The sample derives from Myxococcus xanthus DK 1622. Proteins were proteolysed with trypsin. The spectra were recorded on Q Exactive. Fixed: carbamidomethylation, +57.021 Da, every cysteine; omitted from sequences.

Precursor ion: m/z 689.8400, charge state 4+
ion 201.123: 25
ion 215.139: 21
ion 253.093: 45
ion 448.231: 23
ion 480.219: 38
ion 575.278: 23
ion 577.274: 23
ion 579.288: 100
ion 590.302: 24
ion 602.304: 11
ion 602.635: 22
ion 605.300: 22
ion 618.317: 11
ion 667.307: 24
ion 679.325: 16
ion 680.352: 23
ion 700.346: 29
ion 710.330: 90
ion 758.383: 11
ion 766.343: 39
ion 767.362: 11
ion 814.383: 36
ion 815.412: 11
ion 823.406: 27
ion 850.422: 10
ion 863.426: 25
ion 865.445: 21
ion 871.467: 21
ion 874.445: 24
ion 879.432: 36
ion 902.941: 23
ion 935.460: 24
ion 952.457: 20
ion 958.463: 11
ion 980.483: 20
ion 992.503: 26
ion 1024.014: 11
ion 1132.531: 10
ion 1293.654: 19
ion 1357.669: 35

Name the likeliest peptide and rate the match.
HDVQVMIEGPGHVPMHLIQENM[+15.9949]TK
How sure: 99%

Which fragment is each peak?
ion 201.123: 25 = none
ion 215.139: 21 = none
ion 253.093: 45 = b2
ion 448.231: 23 = none
ion 480.219: 38 = b4
ion 575.278: 23 = none
ion 577.274: 23 = none
ion 579.288: 100 = b5
ion 590.302: 24 = none
ion 602.304: 11 = y16+++
ion 602.635: 22 = y16+++ 13C
ion 605.300: 22 = none
ion 618.317: 11 = none
ion 667.307: 24 = none
ion 679.325: 16 = y11++
ion 680.352: 23 = none
ion 700.346: 29 = b13++
ion 710.330: 90 = b6
ion 758.383: 11 = none
ion 766.343: 39 = y6
ion 767.362: 11 = none
ion 814.383: 36 = b15++
ion 815.412: 11 = none
ion 823.406: 27 = b7
ion 850.422: 10 = none
ion 863.426: 25 = none
ion 865.445: 21 = y15-H2O++
ion 871.467: 21 = none
ion 874.445: 24 = y15++
ion 879.432: 36 = y7
ion 902.941: 23 = y16++
ion 935.460: 24 = none
ion 952.457: 20 = b8
ion 958.463: 11 = y17-H2O++
ion 980.483: 20 = none
ion 992.503: 26 = y8
ion 1024.014: 11 = y18++
ion 1132.531: 10 = none
ion 1293.654: 19 = none
ion 1357.669: 35 = y11